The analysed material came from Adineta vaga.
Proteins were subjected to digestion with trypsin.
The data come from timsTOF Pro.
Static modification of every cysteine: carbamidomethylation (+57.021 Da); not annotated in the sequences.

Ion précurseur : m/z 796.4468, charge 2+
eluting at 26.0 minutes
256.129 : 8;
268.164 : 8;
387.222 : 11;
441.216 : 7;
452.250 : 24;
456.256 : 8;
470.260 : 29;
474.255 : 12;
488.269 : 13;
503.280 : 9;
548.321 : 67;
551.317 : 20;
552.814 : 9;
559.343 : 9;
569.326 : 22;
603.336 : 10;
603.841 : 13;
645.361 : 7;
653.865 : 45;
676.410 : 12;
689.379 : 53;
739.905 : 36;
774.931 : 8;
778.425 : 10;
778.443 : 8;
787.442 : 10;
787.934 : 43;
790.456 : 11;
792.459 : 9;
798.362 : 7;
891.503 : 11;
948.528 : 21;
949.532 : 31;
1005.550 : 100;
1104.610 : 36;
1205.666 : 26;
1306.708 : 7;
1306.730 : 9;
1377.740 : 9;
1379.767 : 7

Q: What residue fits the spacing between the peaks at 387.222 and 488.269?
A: gap=101.047; residue=threonine (T); residue mass=101.048

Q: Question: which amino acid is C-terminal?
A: Arginine, R.

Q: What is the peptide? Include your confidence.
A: ITTATVGGTNKPLYR
P(correct): 90%
Alternatives: ITATTVGGTNKPLYR 5%
Two adjacent residues could be the other way round.

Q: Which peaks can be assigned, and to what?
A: 1005.55 is y9 | 548.32 is y4 | 689.38 is y13(2+) | 787.93 is prec-NH3(2+) | 739.91 is y14(2+) | 1104.61 is y10 | 470.26 is b5-H2O | 1205.67 is y11 | 569.33 is b6-H2O | 948.53 is y8 | 488.27 is b5 | 603.84 is y11(2+) 13C | 676.41 is y5 | 790.46 is y6 | 387.22 is b4 | 891.50 is y7 | 603.34 is y11(2+) | 787.44 is prec-H2O(2+) | 503.28 is y9(2+) | 552.81 is y10(2+) | 1377.74 is y13

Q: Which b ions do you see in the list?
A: b4 and b5.

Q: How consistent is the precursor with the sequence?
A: Theoretical m/z 796.4438; mass error +3.8 ppm.